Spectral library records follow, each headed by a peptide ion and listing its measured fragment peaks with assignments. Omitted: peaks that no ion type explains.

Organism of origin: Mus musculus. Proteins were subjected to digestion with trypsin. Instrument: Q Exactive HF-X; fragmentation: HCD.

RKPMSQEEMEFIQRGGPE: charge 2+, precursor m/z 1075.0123
Mz 1066.50 Int 1000 (prec-NH3^2)
Mz 1066.02 Int 235 (prec-H2O^2)
Mz 895.94 Int 175 (b14^2)
Mz 903.47 Int 161 (y8)
Mz 1246.57 Int 120 (b10)
Mz 1864.81 Int 118 (y16)
Mz 986.48 Int 105 (b8)
Mz 1292.58 Int 92 (y11)
Mz 285.20 Int 86 (b2)
Mz 857.43 Int 77 (b7)
Mz 1163.55 Int 72 (y10)
Mz 1506.70 Int 71 (b12)
Mz 245.11 Int 68 (y2)
Mz 268.18 Int 66 (b2-NH3)
Mz 952.96 Int 61 (b16^2)
Mz 1636.73 Int 61 (y14)
Mz 1001.48 Int 55 (b17^2)
Mz 1992.90 Int 54 (y17)
Mz 626.30 Int 44 (y6-NH3)
Posterior probability: 0.99

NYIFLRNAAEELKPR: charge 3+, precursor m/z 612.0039
Mz 778.95 Int 1000 (y13^2)
Mz 722.41 Int 824 (y12^2)
Mz 250.12 Int 762 (a2)
Mz 136.08 Int 352 (Y immonium)
Mz 278.11 Int 241 (b2)
Mz 648.87 Int 204 (y11^2)
Mz 771.43 Int 180 (y6)
Mz 513.35 Int 145 (y4)
Mz 391.20 Int 140 (b3)
Mz 175.12 Int 95 (y1)
Mz 272.17 Int 94 (y2)
Mz 400.27 Int 90 (y3)
Mz 713.89 Int 89 (y12-NH3^2)
Posterior probability: 0.99